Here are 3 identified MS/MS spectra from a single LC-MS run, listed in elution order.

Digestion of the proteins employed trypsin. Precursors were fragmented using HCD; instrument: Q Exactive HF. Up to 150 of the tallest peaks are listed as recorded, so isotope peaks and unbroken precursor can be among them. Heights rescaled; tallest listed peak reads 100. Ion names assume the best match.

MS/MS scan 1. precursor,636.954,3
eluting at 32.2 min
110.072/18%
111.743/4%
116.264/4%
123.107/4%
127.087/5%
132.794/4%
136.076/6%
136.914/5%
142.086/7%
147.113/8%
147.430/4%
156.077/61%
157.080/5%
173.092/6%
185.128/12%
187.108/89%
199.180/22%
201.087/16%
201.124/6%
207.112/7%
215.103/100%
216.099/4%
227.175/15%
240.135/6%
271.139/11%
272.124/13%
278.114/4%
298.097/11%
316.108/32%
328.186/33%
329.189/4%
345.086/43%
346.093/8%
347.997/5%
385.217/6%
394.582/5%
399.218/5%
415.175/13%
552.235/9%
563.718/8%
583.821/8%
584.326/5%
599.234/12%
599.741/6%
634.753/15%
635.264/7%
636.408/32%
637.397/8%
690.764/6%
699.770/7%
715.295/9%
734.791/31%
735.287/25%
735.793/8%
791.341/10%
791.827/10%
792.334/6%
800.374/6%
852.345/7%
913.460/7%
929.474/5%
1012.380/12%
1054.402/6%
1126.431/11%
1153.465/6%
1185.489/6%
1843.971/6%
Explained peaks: y1 +H (156.077); y2 +C[Carbamidomethyl] (316.108); y3 +V (415.175); y4 +H (552.235); y5 +Y (715.295); y6 +H (852.345); y7 +C[Carbamidomethyl] (1012.380); y8 +N (1126.431); y8(2+) (563.718); y9(2+) +A (599.234); y10(2+) +A (634.753); y12(2+) +AE (734.791); y13(2+) +L (791.341); b2 +DV (215.103); b3 +L (328.186); y2-H2O (298.097); y11-NH3(2+) (690.764); a2 (187.108); int AE-CO (173.092); int LA (185.128); int LL-CO (199.180); int AE (201.087); int LL (227.175); int AEA (272.124); imm(H) (110.072); imm(Y) (136.076); y1 isotope (157.080); b3 isotope (329.189); y9(2+) isotope (599.741); y12(2+) isotope (735.287); y12(2+) 2nd isotope (735.793)
Sequence: DVLLAEAANC[Carbamidomethyl]HYHVC[Carbamidomethyl]H (prob. 0.99)
Mods: carbamidomethylation on C10 and carbamidomethylation on C15 | Matched intensity: 69%

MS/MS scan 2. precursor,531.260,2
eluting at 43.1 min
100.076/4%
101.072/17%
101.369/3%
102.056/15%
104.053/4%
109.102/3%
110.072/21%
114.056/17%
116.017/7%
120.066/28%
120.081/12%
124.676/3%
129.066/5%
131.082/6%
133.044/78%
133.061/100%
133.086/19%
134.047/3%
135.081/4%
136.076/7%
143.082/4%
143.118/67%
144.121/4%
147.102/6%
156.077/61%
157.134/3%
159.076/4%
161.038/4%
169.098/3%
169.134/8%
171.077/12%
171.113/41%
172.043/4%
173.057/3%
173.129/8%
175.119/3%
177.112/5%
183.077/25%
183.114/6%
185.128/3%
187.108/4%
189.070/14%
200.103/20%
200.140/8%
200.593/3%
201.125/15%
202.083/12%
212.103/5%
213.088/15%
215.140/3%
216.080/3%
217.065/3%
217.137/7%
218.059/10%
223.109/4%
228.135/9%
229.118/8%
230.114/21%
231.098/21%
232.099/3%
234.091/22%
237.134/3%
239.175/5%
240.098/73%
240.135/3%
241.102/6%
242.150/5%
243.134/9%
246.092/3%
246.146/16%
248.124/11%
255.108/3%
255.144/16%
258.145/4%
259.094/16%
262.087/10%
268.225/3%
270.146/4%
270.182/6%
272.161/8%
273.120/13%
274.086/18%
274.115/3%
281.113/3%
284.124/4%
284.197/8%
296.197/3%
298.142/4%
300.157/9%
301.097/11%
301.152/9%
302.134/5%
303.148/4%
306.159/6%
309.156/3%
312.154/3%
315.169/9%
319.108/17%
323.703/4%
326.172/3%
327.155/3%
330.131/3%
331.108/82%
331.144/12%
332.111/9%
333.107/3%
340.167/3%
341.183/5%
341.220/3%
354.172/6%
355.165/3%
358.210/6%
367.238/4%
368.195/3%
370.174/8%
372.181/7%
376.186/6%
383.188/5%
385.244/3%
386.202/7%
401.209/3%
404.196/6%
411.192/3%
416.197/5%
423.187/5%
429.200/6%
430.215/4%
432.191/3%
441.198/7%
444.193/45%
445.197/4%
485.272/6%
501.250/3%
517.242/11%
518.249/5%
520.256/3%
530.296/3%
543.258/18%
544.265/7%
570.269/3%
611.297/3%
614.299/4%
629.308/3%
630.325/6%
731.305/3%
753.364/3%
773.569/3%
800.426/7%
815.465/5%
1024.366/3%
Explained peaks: y1 +H (156.077); y2 +V (255.144); y3 +D (370.174); y4 +F (517.242); y5 +I (630.325); y7 +GL (800.426); b2 +C[Carbamidomethyl]T (262.087); b3 +G (319.108); b4 +L (432.191); y2-H2O (237.134); b3-H2O (301.097); a1 (133.044); a2 (234.091); a4 (404.196); int TGL (272.161); int GLI (284.197); int IFD (376.186); int TGLI (385.244); imm(H) (110.072); imm(F) (120.081); a1 isotope (134.047); y4 isotope (518.249)
Sequence: C[Carbamidomethyl]TGLIFDVH (prob. 0.85)
Mods: carbamidomethylation on C1 | Matched intensity: 21%

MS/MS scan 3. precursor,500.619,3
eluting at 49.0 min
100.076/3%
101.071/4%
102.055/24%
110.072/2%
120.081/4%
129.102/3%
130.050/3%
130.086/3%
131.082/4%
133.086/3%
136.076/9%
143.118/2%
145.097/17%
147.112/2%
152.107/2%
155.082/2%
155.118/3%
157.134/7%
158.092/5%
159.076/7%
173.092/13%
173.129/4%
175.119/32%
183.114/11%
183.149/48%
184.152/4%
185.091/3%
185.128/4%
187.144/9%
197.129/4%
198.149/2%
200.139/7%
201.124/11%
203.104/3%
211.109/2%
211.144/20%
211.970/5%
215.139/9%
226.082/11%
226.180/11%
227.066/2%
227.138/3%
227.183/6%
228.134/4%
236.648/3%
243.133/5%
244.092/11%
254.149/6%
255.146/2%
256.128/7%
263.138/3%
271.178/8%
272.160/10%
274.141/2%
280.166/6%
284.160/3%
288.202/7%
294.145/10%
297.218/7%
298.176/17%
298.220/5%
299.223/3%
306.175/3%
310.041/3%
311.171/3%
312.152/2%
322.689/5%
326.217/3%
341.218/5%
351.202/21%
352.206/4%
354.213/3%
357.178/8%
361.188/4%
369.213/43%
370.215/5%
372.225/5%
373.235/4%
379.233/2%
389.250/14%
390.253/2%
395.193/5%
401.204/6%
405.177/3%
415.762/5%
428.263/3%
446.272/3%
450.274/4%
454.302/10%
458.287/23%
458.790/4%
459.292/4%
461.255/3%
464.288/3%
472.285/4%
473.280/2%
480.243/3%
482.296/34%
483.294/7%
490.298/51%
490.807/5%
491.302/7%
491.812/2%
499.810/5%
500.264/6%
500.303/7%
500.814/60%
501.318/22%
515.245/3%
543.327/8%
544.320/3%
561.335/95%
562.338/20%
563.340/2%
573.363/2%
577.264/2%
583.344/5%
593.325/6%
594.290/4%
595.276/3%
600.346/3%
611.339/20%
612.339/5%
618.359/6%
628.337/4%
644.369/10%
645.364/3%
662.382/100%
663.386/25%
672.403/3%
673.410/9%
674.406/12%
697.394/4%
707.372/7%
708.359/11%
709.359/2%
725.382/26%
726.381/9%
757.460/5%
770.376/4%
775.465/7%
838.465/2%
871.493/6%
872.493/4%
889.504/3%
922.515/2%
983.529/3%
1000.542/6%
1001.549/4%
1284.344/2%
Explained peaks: y1 +R (175.119); y2 +L (288.202); y3 +T (389.250); y4 +T (490.298); y5 +A (561.335); y6 +T (662.382); y7 +L (775.465); y8 +N (889.504); b2 +PL (211.144); b3 +S (298.176); b4 +A (369.213); b5 +I (482.296); b6 +E (611.339); b7 +N (725.382); b8 +L (838.465); y1-NH3 (158.092); y2-NH3 (271.178); y3-NH3 (372.225); y4-H2O (472.285); y4-H2O(2+) (236.648); y5-H2O (543.327); y6-H2O (644.369); y6-H2O(2+) (322.689); y7-H2O (757.460); y7-H2O(2+) (379.233); y8-H2O (871.493); y9-H2O (1000.542); b3-H2O (280.166); b4-H2O (351.202); b5-H2O (464.288); b6-H2O (593.325); b7-H2O (707.372); b7-NH3 (708.359); a2 (183.149); a4 (341.218); a5 (454.302); a6 (583.344); int SA-CO (131.082); int TA-CO (145.097); int TA-H2O (155.082); int AI-CO (157.134); int SA (159.076); int TA (173.092); int LS-CO (173.129); int LS-H2O (183.114); int TT-H2O (185.091); int AI (185.128); int LT-CO (187.144); int LT-H2O (197.129); int NL-CO (200.139); int LS (201.124); int TT (203.104); int LT (215.139); int EN-H2O (226.082); int NL (228.134); int IE (243.133); int EN (244.092); int LSA-H2O (254.149); int TAT-H2O (256.128); int LSA (272.160); int TAT (274.141); int IEN (357.178); int SAIE (401.204); imm(E) (102.055); a2 isotope (184.152); b4-H2O isotope (352.206); b4 isotope (370.215); y3 isotope (390.253); y4 isotope (491.302); y5 isotope (562.338); y5 2nd isotope (563.340); b6 isotope (612.339); y6 isotope (663.386); b7-NH3 isotope (709.359); b7 isotope (726.381); y8-H2O isotope (872.493); y9-H2O isotope (1001.549)
Sequence: PLSAIENLTATTLR (prob. 0.99)
Mods: none | Matched intensity: 72%